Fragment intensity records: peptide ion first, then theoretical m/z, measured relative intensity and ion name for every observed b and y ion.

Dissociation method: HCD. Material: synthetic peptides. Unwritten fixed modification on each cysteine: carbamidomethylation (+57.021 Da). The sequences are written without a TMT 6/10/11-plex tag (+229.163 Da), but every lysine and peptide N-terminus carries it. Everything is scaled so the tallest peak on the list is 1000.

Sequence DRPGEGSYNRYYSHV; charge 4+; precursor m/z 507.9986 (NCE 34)
-----
[887.921,30] b13++
[844.405,10] b12++
[764.844,10] y13++
[716.318,30] y12++
[668.304,20] y5+
[637.969,260] b14+++
[623.286,60] y10++
[603.291,60] b9++
[592.283,1000] b13+++
[563.272,170] b12+++
[546.270,50] b8++
[508.918,70] b11+++
[505.241,20] y4+
[464.738,80] b7++
[454.564,140] b10+++
[421.222,20] b6++
[392.711,40] b5++
[345.197,30] b1+
[342.177,40] y3+
[255.145,90] y2+
[251.153,90] b2++
[118.086,80] y1+
-----

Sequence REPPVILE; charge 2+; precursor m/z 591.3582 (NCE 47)
-----
[921.572,40] b6+
[808.488,240] b5+
[709.419,110] b4+
[515.314,250] b2+
[461.290,70] b6++
[404.748,300] b5++
[386.271,230] b1+
[355.213,1000] b4++
[261.145,110] y2+
[148.060,160] y1+
-----

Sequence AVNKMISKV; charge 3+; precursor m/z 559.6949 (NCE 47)
-----
[1002.617,50] b5+
[871.577,70] b4+
[806.501,220] y5+
[688.939,40] y8++
[675.460,240] y4+
[639.404,90] y7++
[601.870,50] b7++
[562.376,570] y3+
[558.354,160] b6++
[514.319,330] b3+
[501.812,390] b5++
[475.344,220] y2+
[436.292,420] b4++
[400.276,460] b2+
[301.207,1000] b1+
[118.086,30] y1+
-----

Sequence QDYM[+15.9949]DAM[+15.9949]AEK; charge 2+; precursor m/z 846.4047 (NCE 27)
-----
[1334.581,210] y9+
[1316.534,260] b9+
[1219.554,360] y8+
[1187.491,70] b8+
[1056.490,60] y7+
[969.419,130] b6+
[909.455,150] y6+
[898.381,880] b5+
[794.428,870] y5+
[783.354,110] b4+
[723.391,70] y4+
[636.319,150] b3+
[576.355,130] y3+
[505.318,170] y2+
[473.256,1000] b2+
[376.276,540] y1+
[358.229,390] b1+
-----

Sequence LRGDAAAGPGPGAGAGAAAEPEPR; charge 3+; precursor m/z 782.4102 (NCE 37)
-----
[1674.819,30] y20+
[1505.802,20] b16+
[1461.708,30] y17+
[1404.687,40] y16+
[1377.744,20] b14+
[1320.722,30] b13+
[1307.634,260] y15+
[1250.612,280] y14+
[1249.685,40] b12+
[1153.560,280] y13+
[1096.538,340] y12+
[1095.611,490] b10+
[1086.056,10] b23++
[1038.589,30] b9+
[1037.529,40] b22++
[1025.501,740] y11+
[968.480,230] y10+
[941.537,760] b8+
[924.482,260] b20++
[897.442,590] y9+
[884.515,300] b7+
[859.960,70] b19++
[840.421,150] y8+
[824.442,170] b18++
[813.478,180] b6+
[788.923,180] b17++
[769.384,300] y7+
[753.405,220] b16++
[742.441,60] b5+
[731.358,20] y17++
[724.894,160] b15++
[702.847,110] y16++
[698.347,200] y6+
[689.375,350] b14++
[671.404,190] b4+
[660.865,330] b13++
[627.310,110] y5+
[625.346,760] b12++
[596.835,130] b11++
[556.377,10] b3+
[548.309,770] b10++
[519.798,240] b9++
[499.355,40] b2+
[498.267,760] y4+
[471.272,470] b8++
[442.761,140] b7++
[407.243,110] b6++
[401.214,20] y3+
[371.724,50] b5++
[343.254,30] b1+
[336.206,240] b4++
[272.172,1000] y2+
[250.181,10] b2++
[249.637,20] y4++
[175.119,110] y1+
-----

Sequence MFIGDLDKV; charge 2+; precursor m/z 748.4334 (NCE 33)
-----
[1135.656,238] y8+
[1021.523,476] b7+
[988.588,190] y7+
[906.496,48] b6+
[875.504,428] y6+
[818.482,48] y5+
[793.412,476] b5+
[703.455,476] y4+
[689.894,238] b8++
[678.385,48] b4+
[621.363,381] b3+
[590.371,95] y3+
[508.279,476] b2+
[475.344,1000] y2+
[361.211,524] b1+
-----

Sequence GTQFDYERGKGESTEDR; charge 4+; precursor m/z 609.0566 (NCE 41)
-----
[1283.622,20] b9+
[1070.499,50] b7+
[959.461,30] y14++
[941.457,60] b6+
[885.926,20] y13++
[828.413,40] y12++
[793.332,120] y7+
[778.393,700] b5+
[753.703,180] b16+++
[736.311,30] y6+
[716.345,30] y16+++
[715.360,70] b15+++
[672.346,30] b14+++
[663.366,140] b4+
[642.315,10] b9++
[639.976,10] y14+++
[638.663,20] b13+++
[613.804,30] b8++
[609.653,50] b12+++
[607.268,150] y5+
[604.309,250] y9++
[590.953,20] y13+++
[575.799,30] y8++
[566.639,10] b11+++
[552.611,410] y12+++
[520.236,30] y4+
[516.298,400] b3+
[455.242,100] y10+++
[419.188,30] y3+
[388.239,180] b2+
[290.146,460] y2+
[287.192,80] b1+
[175.119,1000] y1+
-----

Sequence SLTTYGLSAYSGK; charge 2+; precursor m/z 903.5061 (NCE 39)
-----
[1489.810,100] y12+
[1376.726,160] y11+
[1373.715,60] b11+
[1286.683,100] b10+
[1275.678,240] y10+
[1174.631,280] y9+
[1123.620,140] b9+
[1052.583,250] b8+
[1011.567,580] y8+
[965.551,420] b7+
[954.546,170] y7+
[852.466,830] b6+
[841.462,670] y6+
[795.445,300] b5+
[754.430,390] y5+
[683.393,570] y4+
[632.382,600] b4+
[531.334,760] b3+
[520.329,780] y3+
[433.297,560] y2+
[430.286,780] b2+
[376.276,470] y1+
[317.202,1000] b1+
-----

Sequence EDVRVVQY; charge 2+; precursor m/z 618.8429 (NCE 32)
-----
[878.473,71] y7+
[763.446,1000] y6+
[573.308,71] b3+
[528.306,286] b7++
[474.240,929] b2+
[464.277,143] b6++
[365.208,143] b4++
[359.213,71] b1+
[310.140,71] y2+
[182.081,71] y1+
-----

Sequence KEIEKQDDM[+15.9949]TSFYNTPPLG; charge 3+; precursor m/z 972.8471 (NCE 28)
-----
[1267.656,260] b15++
[1217.132,130] b14++
[1160.111,60] b13++
[1078.579,50] b12++
[1005.045,20] b11++
[961.529,20] b10++
[911.005,10] b9++
[837.487,90] b8++
[779.974,70] b7++
[484.277,50] y5+
[383.229,1000] y4+
[286.176,120] y3+
-----

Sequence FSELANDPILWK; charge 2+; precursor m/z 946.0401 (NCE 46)
-----
[1103.557,20] b8+
[1006.504,250] b7+
[891.477,90] b6+
[885.576,80] y5+
[788.523,20] y4+
[777.434,190] b5+
[706.397,380] b4+
[675.439,160] y3+
[593.313,1000] b3+
[562.355,360] y2+
[464.271,430] b2+
[377.239,500] b1+
[376.276,520] y1+
-----

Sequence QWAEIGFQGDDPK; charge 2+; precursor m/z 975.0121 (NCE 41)
-----
[914.493,50] b6+
[857.472,40] b5+
[760.404,10] y5+
[744.388,280] b4+
[615.345,210] b3+
[588.355,40] y3+
[544.308,240] b2+
[473.328,1000] y2+
[376.276,210] y1+
[358.229,540] b1+
-----

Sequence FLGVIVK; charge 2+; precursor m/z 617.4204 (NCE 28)
-----
[857.602,500] y6+
[759.497,350] b5+
[744.518,720] y5+
[687.497,180] y4+
[646.413,780] b4+
[588.428,790] y3+
[547.344,310] b3+
[490.323,790] b2+
[475.344,500] y2+
[377.239,1000] b1+
[376.276,740] y1+
-----

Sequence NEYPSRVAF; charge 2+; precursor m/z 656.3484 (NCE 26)
-----
[968.484,250] y8+
[839.441,850] y7+
[676.378,420] y6+
[636.319,1000] b3+
[573.809,770] b8++
[538.290,260] b7++
[488.756,700] b6++
[473.256,840] b2+
[344.213,230] b1+
[237.123,160] y2+
[166.086,80] y1+
-----